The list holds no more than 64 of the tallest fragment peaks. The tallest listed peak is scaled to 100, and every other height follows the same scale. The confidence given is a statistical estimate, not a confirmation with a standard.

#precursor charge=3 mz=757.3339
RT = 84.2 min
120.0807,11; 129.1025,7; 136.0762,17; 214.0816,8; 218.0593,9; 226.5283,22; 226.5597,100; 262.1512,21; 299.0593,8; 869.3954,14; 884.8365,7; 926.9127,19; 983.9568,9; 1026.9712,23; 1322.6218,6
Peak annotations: y2 (262.1512), y14^2+ (869.3954), y15^2+ (926.9127), y17^2+ (1026.9712), b2 (218.0593), Imm-Y (136.0762)
Candidate: GC(cam)SLDGDADRLMYYYLDSR
Match confidence: 60%
Measured neutral mass: 2268.980 Da

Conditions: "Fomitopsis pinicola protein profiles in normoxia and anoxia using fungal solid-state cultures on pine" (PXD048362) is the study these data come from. The sample originates from Fomitopsis pinicola. Shotgun proteomics compared the brown-rot fungus Fomitopsis pinicola grown in solid-state culture on pine wood under normoxia (air) and anoxia (nitrogen). The aim was to characterise the molecular changes, including wood-degrading enzymes, induced by each atmosphere. Protease: trypsin. Source instrument: Orbitrap Exploris 480.